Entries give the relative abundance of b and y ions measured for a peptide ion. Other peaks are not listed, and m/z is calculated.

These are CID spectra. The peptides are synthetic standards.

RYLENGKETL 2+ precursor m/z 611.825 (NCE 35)
233.150: 12 y2, 274.158: 2 y5 2+, 320.172: 7 b2, 331.179: 1 y6 2+, 362.192: 7 y3
367.185: 2 b6 2+, 431.233: 6 b7 2+, 433.256: 30 b3, 452.243: 1 y8 2+, 490.287: 7 y4
495.754: 100 b8 2+, 533.774: 9 y9 2+, 546.278: 99 b9 2+, 547.309: 19 y5, 562.298: 52 b4
661.352: 11 y6, 676.341: 22 b5, 733.363: 34 b6, 790.394: 4 y7, 861.458: 77 b7
903.478: 2 y8, 990.500: 31 b8, 1066.542: 2 y9, 1091.548: 1 b9

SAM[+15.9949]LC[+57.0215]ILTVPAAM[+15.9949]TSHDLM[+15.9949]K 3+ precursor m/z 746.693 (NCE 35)
294.148: 1 y2, 306.112: 7 b3, 330.163: 1 y5 2+, 407.232: 1 y3, 419.196: 7 b4
424.203: 1 y7 2+, 497.720: 1 y8 2+, 522.259: 1 y4, 533.239: 1 y9 2+, 579.227: 8 b5
617.284: 22 y11 2+, 659.318: 1 y5, 666.818: 23 y12 2+, 692.311: 12 b6, 717.342: 49 y13 2+
773.884: 74 y14 2+, 805.395: 7 b7, 830.426: 63 y15 2+, 847.398: 5 y7, 906.442: 4 b8
910.441: 100 y16 2+, 916.423: 1 b17 2+, 966.983: 87 y17 2+, 994.433: 2 y8, 1005.511: 3 b9
1040.501: 13 y18 2+, 1046.483: 2 b19 2+, 1065.470: 1 y9, 1076.020: 1 y19 2+, 1102.563: 1 b10
1136.507: 1 y10, 1173.601: 1 b11, 1233.560: 8 y11, 1332.629: 1 y12, 1391.673: 1 b13
1433.676: 1 y13, 1492.721: 1 b14, 1546.760: 1 y14, 1659.844: 1 y15

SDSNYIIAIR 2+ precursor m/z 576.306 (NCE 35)
175.119: 12 y1, 203.066: 6 b2, 288.203: 17 y2, 290.098: 3 b3, 359.240: 56 y3
374.739: 1 y6 2+, 404.141: 4 b4, 472.324: 57 y4, 475.277: 11 y8 2+, 532.790: 2 y9 2+
567.205: 100 b5, 585.408: 67 y5, 680.289: 21 b6, 748.472: 19 y6, 793.373: 24 b7
862.515: 8 y7, 864.410: 11 b8, 949.547: 19 y8, 977.494: 26 b9, 1064.573: 1 y9

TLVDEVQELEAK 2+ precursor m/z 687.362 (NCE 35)
215.139: 16 b2, 218.150: 6 y2, 314.207: 9 b3, 347.193: 20 y3, 359.193: 1 y6 2+
429.234: 6 b4, 460.277: 15 y4, 473.248: 1 y8 2+, 530.761: 2 y9 2+, 558.277: 9 b5
580.296: 52 y10 2+, 589.319: 23 y5, 636.838: 3 y11 2+, 657.345: 19 b6, 717.378: 44 y6
785.404: 8 b7, 816.446: 32 y7, 914.447: 13 b8, 945.489: 22 y8, 1027.531: 30 b9
1060.516: 90 y9, 1156.573: 20 b10, 1159.584: 100 y10, 1227.610: 11 b11, 1272.668: 1 y11

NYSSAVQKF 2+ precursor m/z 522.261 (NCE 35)
166.086: 6 y1, 261.158: 4 y4 2+, 278.114: 42 b2, 294.181: 19 y2, 296.676: 1 y5 2+
340.192: 1 y6 2+, 365.146: 6 b3, 383.708: 1 y7 2+, 422.240: 13 y3, 439.722: 22 b8 2+
452.178: 1 b4, 465.240: 10 y8 2+, 521.308: 1 y4, 592.345: 5 y5, 622.283: 11 b6
679.377: 18 y6, 750.342: 18 b7, 766.409: 100 y7, 878.437: 17 b8, 929.473: 1 y8

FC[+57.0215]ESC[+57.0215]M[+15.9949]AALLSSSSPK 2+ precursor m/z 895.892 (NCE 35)
308.106: 13 b2, 331.198: 7 y3, 418.230: 6 y4, 437.149: 13 b3, 445.253: 1 y9 2+
480.772: 1 y10 2+, 505.262: 23 y5, 524.181: 8 b4, 554.289: 1 y11 2+, 592.294: 100 y6
634.305: 3 y12 2+, 677.821: 1 y13 2+, 684.212: 5 b5, 705.378: 79 y7, 742.342: 4 y14 2+
818.462: 71 y8, 822.357: 16 y15 2+, 831.247: 11 b6, 889.499: 21 y9, 902.284: 2 b7
960.536: 31 y10, 973.321: 35 b8, 1086.405: 35 b9, 1107.571: 23 y11, 1199.489: 43 b10
1267.602: 23 y12, 1286.521: 12 b11, 1354.634: 44 y13, 1373.553: 3 b12, 1460.585: 4 b13
1483.677: 39 y14, 1547.617: 6 b14, 1643.707: 1 y15, 1644.670: 1 b15